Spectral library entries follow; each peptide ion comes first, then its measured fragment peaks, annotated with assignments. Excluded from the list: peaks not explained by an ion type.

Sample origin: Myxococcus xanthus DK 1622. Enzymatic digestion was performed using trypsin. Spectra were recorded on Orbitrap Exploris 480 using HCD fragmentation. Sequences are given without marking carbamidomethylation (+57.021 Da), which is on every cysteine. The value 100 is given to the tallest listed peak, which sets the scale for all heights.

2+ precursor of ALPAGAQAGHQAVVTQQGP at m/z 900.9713
257.1241 16 (QQ internal) / 282.1799 7 (b3) / 283.1399 38 (y3-H2O) / 284.1227 27 (y3-NH3) / 297.1544 7 (PAGA internal) / 301.1506 45 (y3) / 358.1715 30 (TQQ internal) / 411.1976 12 (y4-H2O)
412.1812 13 (y4-NH3) / 415.1932 19 (TQQG internal) / 425.2137 7 (PAGAQ internal) / 429.2092 14 (y4) / 457.2400 11 (VTQQ internal) / 481.2768 7 (b6) / 513.2276 11 (y5-NH3) / 530.2576 29 (y5)
537.2784 8 (b12++) / 586.8113 18 (b13++) / 629.3237 11 (y6) / 636.3475 9 (b14++) / 677.8651 9 (b15-H2O++) / 686.8654 9 (b15++) / 751.3785 28 (y16-H2O++) / 800.3972 13 (y17-NH3++)
808.9114 23 (y17++) / 814.9249 12 (b17++) / 843.4332 10 (b18++) / 874.4518 10 (b10) / 892.4636 8 (prec-NH3++) / 1002.5106 16 (b11) / 1073.5505 33 (b12) / 1144.6167 7 (a13)
1172.6163 72 (b13) / 1271.6849 100 (b14) / 1354.7271 18 (b15-H2O) / 1372.7296 29 (b15) / 1482.7803 8 (b16-H2O) / 1500.7909 31 (b16)
Assignment confidence: 0.99